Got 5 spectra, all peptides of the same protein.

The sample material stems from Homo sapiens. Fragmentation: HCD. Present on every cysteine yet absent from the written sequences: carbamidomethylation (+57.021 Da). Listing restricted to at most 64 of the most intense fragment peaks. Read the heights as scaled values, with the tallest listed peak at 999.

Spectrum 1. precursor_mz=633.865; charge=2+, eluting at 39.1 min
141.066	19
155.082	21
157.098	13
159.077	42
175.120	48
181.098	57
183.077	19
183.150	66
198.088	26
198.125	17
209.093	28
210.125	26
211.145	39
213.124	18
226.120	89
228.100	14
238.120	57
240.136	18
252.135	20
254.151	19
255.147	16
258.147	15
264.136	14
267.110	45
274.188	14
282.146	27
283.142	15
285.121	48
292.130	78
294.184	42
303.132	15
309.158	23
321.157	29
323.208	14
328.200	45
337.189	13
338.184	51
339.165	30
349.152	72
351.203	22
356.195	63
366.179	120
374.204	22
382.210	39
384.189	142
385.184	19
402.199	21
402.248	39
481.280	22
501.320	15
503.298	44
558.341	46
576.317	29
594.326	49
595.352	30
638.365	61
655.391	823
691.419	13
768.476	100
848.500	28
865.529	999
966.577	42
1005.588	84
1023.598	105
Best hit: GSVGTPLPGVQVR - 99%
Peak labels: 141.066 internal GT-H2O; 155.082 internal PG; 157.098 internal VG; 159.077 internal GT; 175.120 y1; 183.150 internal PL-CO; 211.145 internal PL; 226.120 b3-H2O; 240.136 internal VGT-H2O; 254.151 internal PGV; 258.147 internal VGT; 274.188 y2; 283.142 b4-H2O; 328.200 y6^2; 374.204 a5; 382.210 internal PGVQ; 384.189 b5-H2O; 402.199 b5; 402.248 y3; 481.280 internal PGVQV; 501.320 y4; 503.298 y10-H2O^2; 558.341 y5; 594.326 b7-H2O; 638.365 y6-NH3; 655.391 y6; 768.476 y7; 848.500 y8-NH3; 865.529 y8; 966.577 y9; 1005.588 y10-H2O; 1023.598 y10

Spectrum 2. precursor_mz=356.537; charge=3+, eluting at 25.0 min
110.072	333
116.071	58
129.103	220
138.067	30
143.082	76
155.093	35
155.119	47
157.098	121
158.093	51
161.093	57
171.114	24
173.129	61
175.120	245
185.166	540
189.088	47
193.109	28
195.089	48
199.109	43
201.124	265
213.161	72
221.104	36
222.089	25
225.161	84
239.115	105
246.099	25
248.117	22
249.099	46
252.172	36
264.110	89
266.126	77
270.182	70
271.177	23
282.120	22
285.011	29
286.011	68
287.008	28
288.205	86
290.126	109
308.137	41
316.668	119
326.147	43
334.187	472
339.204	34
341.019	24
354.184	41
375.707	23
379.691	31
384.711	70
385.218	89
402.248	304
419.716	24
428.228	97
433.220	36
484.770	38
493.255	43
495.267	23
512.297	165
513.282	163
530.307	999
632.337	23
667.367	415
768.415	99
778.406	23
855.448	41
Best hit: VLSTHQNIR - 99%
Peak labels: 110.072 H immonium; 158.093 y1-NH3; 161.093 internal ST-CO; 173.129 internal LS-CO; 175.120 y1; 185.166 a2; 189.088 internal ST; 201.124 internal LS; 213.161 b2; 221.104 internal TH-H2O; 239.115 internal TH; 266.126 internal HQ; 271.177 y2-NH3; 288.205 y2; 308.137 internal STH-H2O; 326.147 internal STH; 334.187 y5^2; 375.707 y6-H2O^2; 384.711 y6^2; 385.218 y3-NH3; 402.248 y3; 419.716 y7-NH3^2; 428.228 y7^2; 484.770 y8^2; 493.255 internal HQNI; 512.297 y4-H2O; 513.282 y4-NH3; 530.307 y4; 667.367 y5; 768.415 y6; 855.448 y7

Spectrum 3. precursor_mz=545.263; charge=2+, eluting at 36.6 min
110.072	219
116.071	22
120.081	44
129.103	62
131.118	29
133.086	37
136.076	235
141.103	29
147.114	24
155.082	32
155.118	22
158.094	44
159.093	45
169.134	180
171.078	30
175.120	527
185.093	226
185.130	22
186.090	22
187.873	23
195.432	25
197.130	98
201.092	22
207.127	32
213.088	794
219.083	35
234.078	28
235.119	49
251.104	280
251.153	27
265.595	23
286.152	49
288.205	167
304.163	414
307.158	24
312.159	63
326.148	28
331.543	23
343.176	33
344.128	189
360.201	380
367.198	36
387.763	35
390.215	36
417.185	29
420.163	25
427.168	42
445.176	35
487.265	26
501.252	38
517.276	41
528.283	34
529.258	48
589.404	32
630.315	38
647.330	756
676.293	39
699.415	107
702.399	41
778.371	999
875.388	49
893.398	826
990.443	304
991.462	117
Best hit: VPDMTWGQR - 99%
Peak labels: 158.094 y1-NH3; 159.093 W immonium; 169.134 a2; 175.120 y1; 185.093 internal PD-CO; 186.090 internal GQ; 197.130 b2; 213.088 internal PD; 286.152 y2-NH3; 312.159 b3; 343.176 y3-NH3; 344.128 internal PDM; 360.201 y3; 445.176 internal PDMT; 529.258 y4-NH3; 647.330 y5; 778.371 y6; 875.388 y7-H2O; 893.398 y7; 990.443 y8

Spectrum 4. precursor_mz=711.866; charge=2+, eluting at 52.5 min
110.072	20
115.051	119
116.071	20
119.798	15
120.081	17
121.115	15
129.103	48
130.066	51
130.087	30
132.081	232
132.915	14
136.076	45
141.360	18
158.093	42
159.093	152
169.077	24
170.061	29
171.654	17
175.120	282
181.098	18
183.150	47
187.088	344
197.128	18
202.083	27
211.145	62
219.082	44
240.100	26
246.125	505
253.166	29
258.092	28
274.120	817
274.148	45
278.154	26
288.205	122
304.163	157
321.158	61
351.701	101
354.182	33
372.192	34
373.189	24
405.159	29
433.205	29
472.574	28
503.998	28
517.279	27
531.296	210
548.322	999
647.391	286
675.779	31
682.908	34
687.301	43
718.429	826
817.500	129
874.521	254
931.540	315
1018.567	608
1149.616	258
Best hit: SWMSGGVAVPLYR - 99%
Peak labels: 115.051 internal GG; 136.076 Y immonium; 158.093 y1-NH3; 159.093 W immonium; 175.120 y1; 183.150 internal PL-CO; 197.128 internal VP; 202.083 internal SGG; 211.145 internal PL; 219.082 internal MS; 246.125 a2; 274.120 b2; 321.158 y2-NH3; 405.159 b3; 531.296 y4-NH3; 548.322 y4; 647.391 y5; 687.301 b7-H2O; 718.429 y6; 817.500 y7; 874.521 y8; 931.540 y9; 1018.567 y10; 1149.616 y11

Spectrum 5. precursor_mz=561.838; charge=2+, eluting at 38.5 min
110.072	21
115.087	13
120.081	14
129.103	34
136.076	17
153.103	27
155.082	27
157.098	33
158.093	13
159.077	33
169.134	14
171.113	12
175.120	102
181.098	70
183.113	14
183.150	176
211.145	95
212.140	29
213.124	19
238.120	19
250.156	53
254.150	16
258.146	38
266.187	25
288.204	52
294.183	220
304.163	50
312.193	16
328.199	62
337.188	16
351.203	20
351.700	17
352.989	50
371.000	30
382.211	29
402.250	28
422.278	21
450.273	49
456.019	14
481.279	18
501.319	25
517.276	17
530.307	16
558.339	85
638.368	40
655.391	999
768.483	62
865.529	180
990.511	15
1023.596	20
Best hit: VGTPLPGVQVR - 99%
Peak labels: 129.103 a2; 155.082 internal PG; 157.098 b2; 158.093 y1-NH3; 159.077 internal GT; 175.120 y1; 183.150 internal PL-CO; 211.145 internal PL; 254.150 internal PGV; 258.146 b3; 294.183 internal TPL-H2O; 312.193 internal TPL; 328.199 y6^2; 337.188 b4-H2O; 382.211 internal PGVQ; 402.250 y3; 450.273 b5-H2O; 481.279 internal PGVQV; 501.319 y4; 558.339 y5; 638.368 y6-NH3; 655.391 y6; 768.483 y7; 865.529 y8; 1023.596 y10

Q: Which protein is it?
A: Malonate--CoA ligase ACSF3, mitochondrial (ACSF3, Q4G176).

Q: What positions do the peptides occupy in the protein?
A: SWMSGGVAVPLYR (115-127), VLSTHQNIR (212-220), GSVGTPLPGVQVR (376-388), VGTPLPGVQVR (378-388), VPDMTWGQR (507-515).

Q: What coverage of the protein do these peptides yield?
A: Residue count: 44 covered of 576 total (8%).